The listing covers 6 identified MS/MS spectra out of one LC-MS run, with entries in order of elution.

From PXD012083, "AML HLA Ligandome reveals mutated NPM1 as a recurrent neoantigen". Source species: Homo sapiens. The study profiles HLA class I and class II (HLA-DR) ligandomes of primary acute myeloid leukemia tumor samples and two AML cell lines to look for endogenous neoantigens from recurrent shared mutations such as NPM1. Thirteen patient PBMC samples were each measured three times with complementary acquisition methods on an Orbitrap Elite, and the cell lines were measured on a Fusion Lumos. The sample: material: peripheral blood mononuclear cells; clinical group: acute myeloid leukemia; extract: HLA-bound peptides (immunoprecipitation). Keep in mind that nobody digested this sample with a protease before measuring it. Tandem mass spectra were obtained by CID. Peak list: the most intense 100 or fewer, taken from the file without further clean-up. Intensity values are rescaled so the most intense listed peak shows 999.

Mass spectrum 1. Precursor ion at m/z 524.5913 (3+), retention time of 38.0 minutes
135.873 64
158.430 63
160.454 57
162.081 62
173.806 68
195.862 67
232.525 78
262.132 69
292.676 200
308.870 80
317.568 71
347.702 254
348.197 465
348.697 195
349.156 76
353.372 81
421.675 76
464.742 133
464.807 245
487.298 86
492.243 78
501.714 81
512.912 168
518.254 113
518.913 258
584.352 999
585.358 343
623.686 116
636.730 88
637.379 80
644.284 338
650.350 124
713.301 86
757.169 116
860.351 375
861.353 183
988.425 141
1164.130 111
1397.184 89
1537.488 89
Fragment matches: 487.30 = y4 | 584.35 = y5 | 292.68 = y5++ | 464.74 = y8++ | 644.28 = b5 | 860.35 = b7 | 988.43 = b8 | 347.70 = y6-H2O++ | 348.20 = y6-NH3++ | 713.30 = b6-H2O | 421.68 = b7-H2O++ | 518.91 = p-NH3+++ | 348.70 = y6-NH3++ isotope | 585.36 = y5 isotope | 861.35 = b7 isotope
Sequences that fit:
1) (ac)-MQRADSEQPSKRP - 90%

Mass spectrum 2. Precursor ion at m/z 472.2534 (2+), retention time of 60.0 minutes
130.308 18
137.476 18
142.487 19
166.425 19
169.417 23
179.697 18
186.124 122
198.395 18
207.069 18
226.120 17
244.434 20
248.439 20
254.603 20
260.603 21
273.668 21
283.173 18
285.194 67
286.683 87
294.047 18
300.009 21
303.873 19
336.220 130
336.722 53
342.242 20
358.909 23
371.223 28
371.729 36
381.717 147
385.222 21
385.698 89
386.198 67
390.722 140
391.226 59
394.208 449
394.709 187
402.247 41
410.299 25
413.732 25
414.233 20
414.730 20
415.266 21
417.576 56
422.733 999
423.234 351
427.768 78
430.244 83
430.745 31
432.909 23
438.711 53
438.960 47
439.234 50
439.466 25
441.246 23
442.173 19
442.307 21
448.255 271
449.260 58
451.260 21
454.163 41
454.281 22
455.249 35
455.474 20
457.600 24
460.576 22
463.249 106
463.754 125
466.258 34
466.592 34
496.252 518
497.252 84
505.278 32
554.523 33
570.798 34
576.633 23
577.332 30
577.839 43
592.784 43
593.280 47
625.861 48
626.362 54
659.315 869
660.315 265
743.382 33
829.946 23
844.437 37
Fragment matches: 439.23 = y3 | 496.25 = y4 | 659.32 = y5 | 394.21 = y6++ | 844.44 = y7 | 285.19 = b3 | 448.26 = b4 | 505.28 = b5 | 381.72 = b7++ | 385.70 = y6-NH3++ | 430.24 = b4-H2O | 463.25 = p-H2O++ | 186.12 = internal GK | 386.20 = y6-NH3++ isotope | 394.71 = y6++ isotope | 449.26 = b4 isotope | 463.75 = p-H2O++ isotope | 497.25 = y4 isotope | 660.32 = y5 isotope
Sequences that fit:
1) VGKYGTRY - 99%

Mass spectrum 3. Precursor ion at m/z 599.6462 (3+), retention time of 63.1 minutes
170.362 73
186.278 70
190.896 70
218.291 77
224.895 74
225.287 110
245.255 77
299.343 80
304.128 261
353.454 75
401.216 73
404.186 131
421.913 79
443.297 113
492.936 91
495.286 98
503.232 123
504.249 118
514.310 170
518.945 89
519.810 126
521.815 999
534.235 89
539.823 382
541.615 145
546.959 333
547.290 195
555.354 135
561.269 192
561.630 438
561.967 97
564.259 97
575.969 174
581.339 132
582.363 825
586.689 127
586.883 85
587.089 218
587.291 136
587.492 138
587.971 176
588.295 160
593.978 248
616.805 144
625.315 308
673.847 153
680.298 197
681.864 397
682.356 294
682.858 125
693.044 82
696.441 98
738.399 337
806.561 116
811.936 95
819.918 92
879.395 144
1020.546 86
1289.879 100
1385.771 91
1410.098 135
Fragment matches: 404.19 = y3 | 680.30 = y5 | 879.40 = y7 | 504.25 = y8++ | 561.27 = y9++ | 625.32 = y10++ | 681.86 = y11++ | 738.40 = y12++ | 819.92 = y13++ | 546.96 = y13+++ | 575.97 = y14+++ | 495.29 = b9++ | 616.81 = y10-NH3++ | 304.13 = b3-H2O | 593.98 = p-NH3+++ | 547.29 = y13+++ isotope
Sequences that fit:
1) ASYLLKNKAQFEDRN - 99%

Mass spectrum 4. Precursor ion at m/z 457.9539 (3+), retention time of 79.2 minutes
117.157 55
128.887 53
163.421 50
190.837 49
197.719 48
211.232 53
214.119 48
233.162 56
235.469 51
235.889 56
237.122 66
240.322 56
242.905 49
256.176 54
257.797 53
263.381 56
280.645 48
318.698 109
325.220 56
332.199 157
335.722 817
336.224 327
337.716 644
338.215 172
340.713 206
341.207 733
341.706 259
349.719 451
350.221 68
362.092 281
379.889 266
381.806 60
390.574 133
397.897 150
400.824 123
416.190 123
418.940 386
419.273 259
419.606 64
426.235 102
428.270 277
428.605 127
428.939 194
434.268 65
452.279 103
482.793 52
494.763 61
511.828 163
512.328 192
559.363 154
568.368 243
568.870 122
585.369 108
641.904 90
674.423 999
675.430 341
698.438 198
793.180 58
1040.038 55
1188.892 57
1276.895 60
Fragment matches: 237.12 = y2 | 674.42 = y6 | 337.72 = y6++ | 256.18 = b2 | 698.44 = b6 | 349.72 = b6++ | 511.83 = b9++ | 568.37 = b10++ | 641.90 = b11++ | 332.20 = y3-H2O | 340.71 = b6-H2O++ | 341.21 = b6-NH3++ | 559.36 = b10-H2O++ | 452.28 = p-NH3+++ | 214.12 = internal NV | 325.22 = internal PVK | 338.22 = y6++ isotope | 341.71 = b6-NH3++ isotope | 350.22 = b6++ isotope | 512.33 = b9++ isotope | 568.87 = b10++ isotope | 675.43 = y6 isotope
Sequences that fit:
1) RVKTNVPVKLFA - 90%

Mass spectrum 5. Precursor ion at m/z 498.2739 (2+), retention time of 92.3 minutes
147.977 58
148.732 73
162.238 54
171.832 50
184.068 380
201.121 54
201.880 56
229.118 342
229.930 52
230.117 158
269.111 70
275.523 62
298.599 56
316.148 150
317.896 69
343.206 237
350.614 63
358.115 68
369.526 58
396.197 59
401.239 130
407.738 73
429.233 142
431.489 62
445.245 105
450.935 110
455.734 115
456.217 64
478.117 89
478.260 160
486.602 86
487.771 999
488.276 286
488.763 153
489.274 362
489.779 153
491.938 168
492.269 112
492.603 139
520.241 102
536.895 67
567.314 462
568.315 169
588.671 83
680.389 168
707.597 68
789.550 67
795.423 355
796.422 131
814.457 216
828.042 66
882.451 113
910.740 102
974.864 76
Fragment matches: 269.11 = y2 | 567.31 = y5 | 680.39 = y6 | 795.42 = y7 | 882.45 = y8 | 201.12 = b2 | 316.15 = b3 | 429.23 = b4 | 814.46 = b8 | 407.74 = b8++ | 492.27 = y4-H2O | 401.24 = a4 | 489.27 = p-H2O++ | 489.78 = p-H2O++ isotope | 568.32 = y5 isotope | 796.42 = y7 isotope
Sequences that fit:
1) LSDLGKLSY - 99%

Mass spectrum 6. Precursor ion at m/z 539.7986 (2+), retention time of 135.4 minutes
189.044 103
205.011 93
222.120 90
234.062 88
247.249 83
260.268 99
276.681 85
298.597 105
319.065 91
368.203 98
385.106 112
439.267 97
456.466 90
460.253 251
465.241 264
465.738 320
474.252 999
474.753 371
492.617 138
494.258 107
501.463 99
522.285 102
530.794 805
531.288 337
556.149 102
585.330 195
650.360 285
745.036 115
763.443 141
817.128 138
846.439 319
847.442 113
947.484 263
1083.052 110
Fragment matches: 494.26 = y4 | 650.36 = y5 | 763.44 = y6 | 585.33 = b5 | 846.44 = b7 | 947.48 = b8 | 474.25 = b8++ | 465.24 = b8-H2O++ | 465.74 = b8-NH3++ | 530.79 = p-H2O++ | 531.29 = p-NH3++ | 474.75 = b8++ isotope | 847.44 = b7 isotope
Sequences that fit:
1) DSLLRNFTL - 99%